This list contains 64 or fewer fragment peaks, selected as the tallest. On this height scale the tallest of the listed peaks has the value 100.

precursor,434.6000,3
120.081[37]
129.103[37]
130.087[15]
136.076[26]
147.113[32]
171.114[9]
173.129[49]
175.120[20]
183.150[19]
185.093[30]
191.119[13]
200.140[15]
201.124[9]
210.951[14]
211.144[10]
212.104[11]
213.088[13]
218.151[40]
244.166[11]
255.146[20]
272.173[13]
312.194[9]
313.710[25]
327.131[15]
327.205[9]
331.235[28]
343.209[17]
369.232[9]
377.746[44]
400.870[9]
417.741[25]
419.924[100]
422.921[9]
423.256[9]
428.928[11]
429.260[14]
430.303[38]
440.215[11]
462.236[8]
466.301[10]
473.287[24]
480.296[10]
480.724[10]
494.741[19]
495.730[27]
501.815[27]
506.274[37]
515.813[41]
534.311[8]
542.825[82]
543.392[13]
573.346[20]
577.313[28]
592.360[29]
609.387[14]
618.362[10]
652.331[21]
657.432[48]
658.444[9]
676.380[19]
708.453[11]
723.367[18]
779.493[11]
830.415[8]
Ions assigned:
175.12,y_1+
272.17,y_2+
343.21,y_3+
506.27,y_4+
577.31,y_5+
676.38,y_6+
473.29,y_8++
201.12,b_2+
313.71,b_5++
480.30,b_8++
515.81,b_9++
255.15,y_2-NH3+
542.83,y_9-NH3++
592.36,y_10-NH3++
609.39,b_5-NH3+
708.45,b_6-NH3+
779.49,b_7-NH3+
173.13,a_2+
428.93,prec-NH3+++
136.08,imm Y
429.26,prec-NH3+++ iso1
Putative peptide: TVRLRVAYAPR
Chance of being right: 99%
Modified residues: none | Calculated mass: 1300.7728 Da | Matched intensity: 37% | Backbone bonds with an ion: 8 of 10 | Protein: Sialic acid-binding Ig-like lectin 10 (SIGLEC10, Q96LC7) | Location: 229-239 | Residues whose order the peaks leave open: T1-V2, L4-R5

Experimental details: Source species: Homo sapiens. Proteins were subjected to digestion with trypsin. MS/MS fragmentation: HCD.